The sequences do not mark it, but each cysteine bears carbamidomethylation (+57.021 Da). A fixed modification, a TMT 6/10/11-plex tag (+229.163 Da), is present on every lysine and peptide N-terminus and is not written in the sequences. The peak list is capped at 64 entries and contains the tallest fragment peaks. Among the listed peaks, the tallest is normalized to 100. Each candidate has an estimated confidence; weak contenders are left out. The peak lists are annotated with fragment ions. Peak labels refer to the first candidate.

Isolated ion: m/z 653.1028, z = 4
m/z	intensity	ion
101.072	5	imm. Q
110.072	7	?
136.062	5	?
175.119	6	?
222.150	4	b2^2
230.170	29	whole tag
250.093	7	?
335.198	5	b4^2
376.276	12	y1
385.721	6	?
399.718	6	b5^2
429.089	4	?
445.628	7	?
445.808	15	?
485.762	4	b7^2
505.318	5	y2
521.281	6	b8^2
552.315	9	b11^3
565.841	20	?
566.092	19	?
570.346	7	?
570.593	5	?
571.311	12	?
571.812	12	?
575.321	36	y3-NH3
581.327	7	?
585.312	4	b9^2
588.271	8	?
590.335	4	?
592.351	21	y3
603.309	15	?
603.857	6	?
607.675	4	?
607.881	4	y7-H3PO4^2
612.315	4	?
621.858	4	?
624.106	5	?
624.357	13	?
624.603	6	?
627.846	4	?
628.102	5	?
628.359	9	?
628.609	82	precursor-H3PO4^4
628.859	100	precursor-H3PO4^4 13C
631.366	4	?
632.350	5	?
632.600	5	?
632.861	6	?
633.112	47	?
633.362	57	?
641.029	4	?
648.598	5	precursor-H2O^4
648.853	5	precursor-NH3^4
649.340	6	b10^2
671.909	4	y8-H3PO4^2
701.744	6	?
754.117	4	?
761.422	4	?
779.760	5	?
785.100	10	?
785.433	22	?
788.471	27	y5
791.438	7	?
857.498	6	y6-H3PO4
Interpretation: GRPEETAAQQKS(ph)PVSEK - confident, 99%
Chemical formula: C100[13C]12H189N27[15N]3O38P | Monoisotopic mass: 2608.3830 Da | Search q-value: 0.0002 | From protein: Ladinin 1 (Lad1, G3V779) | Organism: Rattus norvegicus | Precursor neutral mass: 2608.382 Da

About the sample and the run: The biological source of the sample is Rattus norvegicus. Sample details: strain: INS-1E; material: cell lysate; medium: Krebs-Ringer bicarbonate HEPES buffer; extract: TiO2 phosphopeptide-enriched; multiplexed conditions: high glucose 16.7 mM and low glucose 2.5 mM at 5, 30 and 60 min. Proteolysis: trypsin. MS used: LTQ Orbitrap Elite.